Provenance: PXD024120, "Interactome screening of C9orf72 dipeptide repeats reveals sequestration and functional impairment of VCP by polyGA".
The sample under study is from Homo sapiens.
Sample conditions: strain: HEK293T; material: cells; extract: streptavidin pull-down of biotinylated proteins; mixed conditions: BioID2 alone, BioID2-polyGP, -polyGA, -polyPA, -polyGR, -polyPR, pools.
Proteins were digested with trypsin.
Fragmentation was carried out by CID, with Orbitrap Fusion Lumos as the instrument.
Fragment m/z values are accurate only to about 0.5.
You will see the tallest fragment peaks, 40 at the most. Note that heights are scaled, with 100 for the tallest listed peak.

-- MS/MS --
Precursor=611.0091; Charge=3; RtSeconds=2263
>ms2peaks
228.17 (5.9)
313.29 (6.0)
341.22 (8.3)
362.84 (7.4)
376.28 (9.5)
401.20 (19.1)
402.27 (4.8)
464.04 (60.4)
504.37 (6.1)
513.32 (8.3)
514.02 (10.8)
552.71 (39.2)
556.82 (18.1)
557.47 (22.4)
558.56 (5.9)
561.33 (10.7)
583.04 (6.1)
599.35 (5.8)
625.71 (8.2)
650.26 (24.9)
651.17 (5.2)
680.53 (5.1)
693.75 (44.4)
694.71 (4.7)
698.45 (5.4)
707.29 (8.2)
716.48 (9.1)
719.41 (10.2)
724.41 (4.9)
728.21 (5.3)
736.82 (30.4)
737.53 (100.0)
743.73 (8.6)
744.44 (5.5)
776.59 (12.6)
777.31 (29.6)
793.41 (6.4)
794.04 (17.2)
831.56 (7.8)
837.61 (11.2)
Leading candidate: TGSISSSVSVPAK(tmt)PER
Estimated probability: 99%
Intensity explained: 39%
Cleavages seen: 8 of 15
Taxon: Homo sapiens
Observed mass: 1830.005 Da
Matched peaks: y3 = 401.20 | y6++ = 464.04 | y7++ = 513.32 | y8++ = 556.82 | y10++ = 650.26 | y11++ = 693.75 | y12++ = 736.82 | y13++ = 793.41 | b8 = 719.41 | b3-H2O = 228.17 | b4-H2O = 341.22 | y3 M+1 = 402.27